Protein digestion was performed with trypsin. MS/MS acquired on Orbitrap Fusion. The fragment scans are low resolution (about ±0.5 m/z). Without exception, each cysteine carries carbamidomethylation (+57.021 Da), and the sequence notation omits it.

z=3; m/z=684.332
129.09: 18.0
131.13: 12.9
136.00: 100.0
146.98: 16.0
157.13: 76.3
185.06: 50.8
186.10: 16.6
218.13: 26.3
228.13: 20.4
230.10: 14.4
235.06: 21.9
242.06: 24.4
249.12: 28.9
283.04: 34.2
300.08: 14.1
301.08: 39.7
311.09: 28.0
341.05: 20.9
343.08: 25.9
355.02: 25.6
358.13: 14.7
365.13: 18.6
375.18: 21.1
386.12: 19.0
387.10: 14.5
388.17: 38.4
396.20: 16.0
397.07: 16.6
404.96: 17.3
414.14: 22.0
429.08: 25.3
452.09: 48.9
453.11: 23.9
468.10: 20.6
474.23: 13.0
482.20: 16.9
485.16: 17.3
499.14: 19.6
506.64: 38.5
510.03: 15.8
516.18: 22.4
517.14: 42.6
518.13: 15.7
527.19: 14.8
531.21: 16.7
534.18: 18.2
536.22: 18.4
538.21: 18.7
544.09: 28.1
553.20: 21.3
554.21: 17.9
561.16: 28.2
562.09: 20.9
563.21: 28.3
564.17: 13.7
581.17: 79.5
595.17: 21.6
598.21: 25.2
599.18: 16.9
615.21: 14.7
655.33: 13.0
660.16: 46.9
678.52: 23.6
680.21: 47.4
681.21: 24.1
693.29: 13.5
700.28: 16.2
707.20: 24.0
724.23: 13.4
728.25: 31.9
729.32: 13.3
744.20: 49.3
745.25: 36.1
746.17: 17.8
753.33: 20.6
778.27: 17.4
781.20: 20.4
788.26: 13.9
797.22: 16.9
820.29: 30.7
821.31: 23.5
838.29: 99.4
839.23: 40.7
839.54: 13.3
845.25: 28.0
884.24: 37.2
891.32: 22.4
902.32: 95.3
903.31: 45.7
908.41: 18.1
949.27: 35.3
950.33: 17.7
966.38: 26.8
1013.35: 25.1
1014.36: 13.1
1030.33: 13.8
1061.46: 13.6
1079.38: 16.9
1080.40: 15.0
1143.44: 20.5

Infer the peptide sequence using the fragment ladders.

Since the precursor at m/z 684.332 has charge 3+, its neutral mass is 2049.974 Da.

Beginning at water plus a proton (19.018), read the y ions from the C-terminus:
y1 146.98: +127.96 = K/Q
y2 218.13: +71.15 = A
y3 365.13: +147.00 = tentatively F, or M(+15.99)
y4 452.09: +86.96 = S
y5 581.17: +129.08 = E
y6 744.20: +163.03 = Y
y7 845.25: +101.05 = T
y8 902.32: +57.07 = G
y9 1030.33: +128.01 = K/Q
y10 1143.44: +113.11 = L/I
From the final y ion to the whole peptide (MH+): 907.54 = a stretch that the mass alone does not identify

b series, read from the N-terminus, beginning at a proton (1.007):
b2 185.06: +184.05 = a gap consistent with A + L/I, or P + S
b ion 485.16: +300.10 = a gap consistent with H + Y, or N + W
b ion 598.21: +113.05 = L/I
b ion 908.41: +310.20 = a gap consistent with F + Y, or M(+15.99) + Y

Result: [gap 184.05][gap 300.10]L[gap 310.20]L(K/Q)GTYES[gap 147.00]A(K/Q), incomplete where a mass is shown. Read L as L or I.

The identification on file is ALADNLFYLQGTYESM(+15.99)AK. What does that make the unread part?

Gap 184.05 -> AL (184.121)
Gap 300.10 -> ADN (300.107)
Gap 310.20 -> FY (310.132)
Gap 147.00 -> M(+15.99) (147.035)
The whole peptide comes to 2049.972 Da, against 2049.974 measured.

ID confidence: 99%
Annotation: 136.00 immonium Y, 146.98 y1, 157.13 a2, 185.06 b2, 218.13 y2, 343.08 a4, 365.13 y3, 452.09 y4, 468.10 b5-NH3, 485.16 b5, 516.18 y9++, 563.21 y5-H2O or y10-H2O++, 581.17 y5, 598.21 b6, 678.52 precursor-H2O+++, 728.25 b7-NH3, 729.32 b7-NH3 13C, 744.20 y6, 845.25 y7, 891.32 b8-NH3, 902.32 y8, 903.31 y8 13C, 908.41 b8, 1030.33 y9, 1143.44 y10